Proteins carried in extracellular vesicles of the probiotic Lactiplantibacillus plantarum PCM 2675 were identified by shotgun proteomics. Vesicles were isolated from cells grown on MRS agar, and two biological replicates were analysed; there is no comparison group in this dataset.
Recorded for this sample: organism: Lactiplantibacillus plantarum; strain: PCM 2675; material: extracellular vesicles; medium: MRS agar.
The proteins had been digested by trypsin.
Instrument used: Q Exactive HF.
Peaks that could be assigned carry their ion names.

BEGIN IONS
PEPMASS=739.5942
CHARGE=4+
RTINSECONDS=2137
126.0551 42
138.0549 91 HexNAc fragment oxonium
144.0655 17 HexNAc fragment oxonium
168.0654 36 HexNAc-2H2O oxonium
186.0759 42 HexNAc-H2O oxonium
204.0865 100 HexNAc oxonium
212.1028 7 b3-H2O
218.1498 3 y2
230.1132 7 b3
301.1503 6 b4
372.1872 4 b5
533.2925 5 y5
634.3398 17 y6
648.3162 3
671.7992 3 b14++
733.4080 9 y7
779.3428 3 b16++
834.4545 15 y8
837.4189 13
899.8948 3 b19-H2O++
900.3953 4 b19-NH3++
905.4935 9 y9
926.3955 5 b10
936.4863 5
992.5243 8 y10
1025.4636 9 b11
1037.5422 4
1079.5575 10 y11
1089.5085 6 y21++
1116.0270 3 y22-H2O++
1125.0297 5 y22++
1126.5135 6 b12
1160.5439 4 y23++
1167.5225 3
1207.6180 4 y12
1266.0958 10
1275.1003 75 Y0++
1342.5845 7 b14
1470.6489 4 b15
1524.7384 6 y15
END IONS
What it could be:
  ASAAASQDSHVTTDQSSATVTSEVAK plus O-linked sugar of composition HexNAc2 (+406.159 Da), site not determined, probability 0.90
Precursor neutral mass: 2954.348 Da